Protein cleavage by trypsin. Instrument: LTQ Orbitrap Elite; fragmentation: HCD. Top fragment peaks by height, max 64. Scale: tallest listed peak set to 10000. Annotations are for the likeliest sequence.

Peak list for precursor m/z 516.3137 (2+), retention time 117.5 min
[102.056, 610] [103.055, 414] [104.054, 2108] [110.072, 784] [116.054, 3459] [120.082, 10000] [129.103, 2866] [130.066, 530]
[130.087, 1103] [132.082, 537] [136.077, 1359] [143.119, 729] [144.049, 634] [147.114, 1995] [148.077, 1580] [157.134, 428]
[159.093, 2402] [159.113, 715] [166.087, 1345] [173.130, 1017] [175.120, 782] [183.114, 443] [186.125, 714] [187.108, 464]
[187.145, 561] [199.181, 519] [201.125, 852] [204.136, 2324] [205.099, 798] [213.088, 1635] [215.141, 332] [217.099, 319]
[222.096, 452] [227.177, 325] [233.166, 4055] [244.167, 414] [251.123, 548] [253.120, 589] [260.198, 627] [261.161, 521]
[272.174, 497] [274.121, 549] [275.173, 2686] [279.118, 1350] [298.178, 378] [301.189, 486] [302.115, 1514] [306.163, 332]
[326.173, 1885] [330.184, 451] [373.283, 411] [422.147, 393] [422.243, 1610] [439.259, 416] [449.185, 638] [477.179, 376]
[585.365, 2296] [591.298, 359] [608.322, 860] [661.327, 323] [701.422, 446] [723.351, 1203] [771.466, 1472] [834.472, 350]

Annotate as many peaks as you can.
120.082 Imm-F
129.103 y1-18
130.087 y1-17
147.114 y1
233.166 a2
260.198 y2
261.161 b2
326.173 internal PDI
330.184 b3-18
373.283 y3
439.259 internal PDIL
585.365 y5
771.466 y7

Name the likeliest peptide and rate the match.
FISVPDILK
Estimated confidence: 99%

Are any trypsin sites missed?
Missed sites: 0.